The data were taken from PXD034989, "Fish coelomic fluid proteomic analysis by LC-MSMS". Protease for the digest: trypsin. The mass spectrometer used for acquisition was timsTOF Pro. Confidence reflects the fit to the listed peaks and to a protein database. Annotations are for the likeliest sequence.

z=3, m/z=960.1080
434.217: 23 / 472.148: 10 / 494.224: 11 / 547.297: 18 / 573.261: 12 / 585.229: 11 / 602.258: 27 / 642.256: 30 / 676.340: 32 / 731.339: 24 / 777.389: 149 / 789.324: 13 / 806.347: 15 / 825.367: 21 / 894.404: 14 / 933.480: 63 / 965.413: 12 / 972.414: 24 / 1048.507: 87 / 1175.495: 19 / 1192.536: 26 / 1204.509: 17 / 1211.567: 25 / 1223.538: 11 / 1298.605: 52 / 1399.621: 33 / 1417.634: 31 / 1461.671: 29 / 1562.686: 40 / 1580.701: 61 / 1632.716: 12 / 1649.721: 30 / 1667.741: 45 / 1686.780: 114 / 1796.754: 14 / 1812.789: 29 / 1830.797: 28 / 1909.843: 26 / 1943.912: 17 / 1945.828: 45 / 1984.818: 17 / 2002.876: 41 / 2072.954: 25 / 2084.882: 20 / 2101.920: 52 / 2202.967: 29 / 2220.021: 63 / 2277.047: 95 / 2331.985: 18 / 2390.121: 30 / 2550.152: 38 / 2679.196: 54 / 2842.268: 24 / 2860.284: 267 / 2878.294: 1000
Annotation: 434.217: y3 +C[Carbamidomethyl]VR | 547.297: y4 +L | 676.340: y5 +E | 777.389: y6 +T | 933.480: y8 +GV | 1048.507: y9 +D | 1211.567: y10 +Y | 1298.605: y11 +S | 1461.671: y12 +Y | 731.339: y12^2 | 1686.780: y14 +PQ | 1943.912: y16 +KE | 2072.954: y17 +E | 2220.021: y18 +F | 2277.047: y19 +G | 2390.121: y20 +L | 2550.152: y21 +C[Carbamidomethyl] | 2679.196: y22 +E | 602.258: b5 | 806.347: b7 +GF | 1192.536: b10 +EKE | 1417.634: b12 +PQ | 1580.701: b13 +Y | 1667.741: b14 +S | 1830.797: b15 +Y | 1945.828: b16 +D | 2101.920: b18 +GV | 2202.967: b19 +T | 2331.985: b20 +E | 472.148: b4-NH3 | 585.229: b5-NH3 | 642.256: b6-NH3 | 789.324: b7-NH3 | 1175.495: b10-NH3 | 1399.621: b12-H2O | 1562.686: b13-H2O | 1649.721: b14-H2O | 825.367: b14-H2O^2 | 1812.789: b15-H2O | 1984.818: b17-H2O | 2084.882: b18-NH3 | 2878.294: prec
Candidates, best first:
  QAEC[Carbamidomethyl]LGFEKEPQYSYDGVTELC[Carbamidomethyl]VR	99%
Chemical formula: C124H188N32O43S2
Theoretical neutral mass: 2877.2949 Da
Bond coverage: 17 of 23
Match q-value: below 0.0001
Measured neutral mass: 2877.302 Da